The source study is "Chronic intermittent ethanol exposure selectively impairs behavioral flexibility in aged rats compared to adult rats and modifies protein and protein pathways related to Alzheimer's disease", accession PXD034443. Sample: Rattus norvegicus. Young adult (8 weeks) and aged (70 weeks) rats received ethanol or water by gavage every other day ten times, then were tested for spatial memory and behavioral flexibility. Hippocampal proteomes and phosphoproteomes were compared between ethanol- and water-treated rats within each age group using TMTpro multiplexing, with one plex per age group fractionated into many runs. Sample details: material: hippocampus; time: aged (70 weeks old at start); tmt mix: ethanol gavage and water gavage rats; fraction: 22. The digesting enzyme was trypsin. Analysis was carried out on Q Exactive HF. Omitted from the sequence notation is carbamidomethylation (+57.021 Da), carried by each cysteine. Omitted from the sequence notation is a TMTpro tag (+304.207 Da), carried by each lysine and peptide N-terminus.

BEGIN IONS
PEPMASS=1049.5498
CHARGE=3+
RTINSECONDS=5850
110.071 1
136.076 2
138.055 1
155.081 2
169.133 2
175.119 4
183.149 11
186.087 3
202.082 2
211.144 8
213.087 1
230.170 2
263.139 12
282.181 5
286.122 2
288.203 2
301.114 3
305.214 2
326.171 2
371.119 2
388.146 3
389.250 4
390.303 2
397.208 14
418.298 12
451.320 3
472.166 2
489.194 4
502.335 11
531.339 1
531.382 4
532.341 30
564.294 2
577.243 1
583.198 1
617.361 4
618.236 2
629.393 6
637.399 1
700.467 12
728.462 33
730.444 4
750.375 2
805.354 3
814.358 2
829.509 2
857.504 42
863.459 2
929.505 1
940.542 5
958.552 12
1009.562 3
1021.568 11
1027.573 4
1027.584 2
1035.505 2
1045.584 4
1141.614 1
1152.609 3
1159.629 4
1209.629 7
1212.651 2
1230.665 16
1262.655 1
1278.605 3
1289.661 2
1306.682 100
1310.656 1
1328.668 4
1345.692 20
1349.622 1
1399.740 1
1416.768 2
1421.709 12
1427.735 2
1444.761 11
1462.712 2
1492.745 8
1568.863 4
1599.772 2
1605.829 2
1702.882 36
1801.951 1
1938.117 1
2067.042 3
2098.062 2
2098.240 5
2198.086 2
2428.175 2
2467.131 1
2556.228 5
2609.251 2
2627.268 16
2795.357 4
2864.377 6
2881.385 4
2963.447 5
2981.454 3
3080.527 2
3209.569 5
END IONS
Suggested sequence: INPVETSNADVPLADPGMYQLDITLR (confidence 99%)
PTMs: only the fixed ones | Cleavages seen: 24 of 25 | Taxon: Rattus norvegicus | Neutral mass: 3145.628 Da | Order not fixed by the main ion series: Y19-Q20
Interpreted peaks: 1306.68 y(11), 857.50 b(5), 1702.88 y(15), 728.46 b(4), 532.34 b(2), 1345.69 b(10), 1230.67 b(9), 397.21 internal PLAD, 958.55 b(6), 418.30 b(1), 1421.71 y(12), 700.47 a(4), 502.34 y(4), 1444.76 b(11), 183.15 internal PL-28, 1021.57 y(8), 1492.75 y(13), 211.14 internal PL, 1209.63 y(10), 629.39 b(3), 940.54 b(6)-18, 282.18 internal PLA, 730.44 y(6), 1045.58 b(7), 1328.67 b(10)-17, 175.12 y(1), 389.25 y(3), 617.36 y(5), 1027.57 b(7)-18, 1159.63 b(8), 1152.61 y(9), 388.15 internal SNAD, 186.09 internal NA, 301.11 internal NAD, 390.30 a(1), 1605.83 y(14), 1212.65 b(9)-18, 155.08 internal PG, 305.21 intact tag, 1289.66 y(11)-17, 202.08 internal SN, 136.08 imm(Y), 829.51 a(5), 326.17 internal PVE, 1427.74 b(11)-17, 1416.77 a(11), 286.12 internal PGM, 288.20 y(2), 577.24 internal PGMYQ, 213.09 internal DP, 1141.61 b(8)-18, 1801.95 y(16)